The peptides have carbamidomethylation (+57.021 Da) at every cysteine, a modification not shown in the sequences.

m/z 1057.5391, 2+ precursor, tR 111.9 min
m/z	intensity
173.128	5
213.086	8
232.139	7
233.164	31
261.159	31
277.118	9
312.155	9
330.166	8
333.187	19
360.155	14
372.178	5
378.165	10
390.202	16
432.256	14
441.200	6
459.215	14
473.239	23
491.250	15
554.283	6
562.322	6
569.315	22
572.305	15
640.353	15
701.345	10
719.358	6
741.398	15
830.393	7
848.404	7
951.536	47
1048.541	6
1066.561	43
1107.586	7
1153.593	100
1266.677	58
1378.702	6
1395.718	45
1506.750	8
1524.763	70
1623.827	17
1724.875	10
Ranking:
1. LFETVEELSS[+27.9949]PLTAHVTGR (prob. 90%)
Chemical formula: C93H148N24O32; Matched intensity: 93%; Bonds covered: 15 of 18; From protein: Retinoid isomerohydrolase (RPE65, Q16518); Neutral mass: 2113.064 Da; Order not shown by the fragments: L1-F2, P11-L12, G18-R19
Fragment annotation: 232.139 y2; 333.187 y3; 432.256 y4; 569.315 y5; 640.353 y6; 741.398 y7; 951.536 y9; 1066.561 y10; 1153.593 y11; 1266.677 y12; 1395.718 y13; 1524.763 y14; 1623.827 y15; 1724.875 y16; 261.159 b2; 390.202 b3; 491.250 b4; 719.358 b6; 848.404 b7; 1378.702 y13-17; 1506.750 y14-18; 473.239 b4-18; 572.305 b5-18; 701.345 b6-18; 830.393 b7-18; 233.164 a2; 213.086 int S[+27.9949]P; 277.118 int FE; 312.155 int ETV-18; 330.166 int ETV; 360.155 int FET-18; 372.178 int EEL; 378.165 int FET

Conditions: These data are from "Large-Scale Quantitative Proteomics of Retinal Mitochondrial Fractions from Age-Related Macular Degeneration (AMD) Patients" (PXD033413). Sampled organism(s): Homo sapiens. Conditions of this sample: material: retinal pigment epithelium, organelle-enriched fraction; clinical group: no AMD (Minnesota Grading System stage 1). The sample was digested using trypsin. MS used: Orbitrap Fusion Lumos.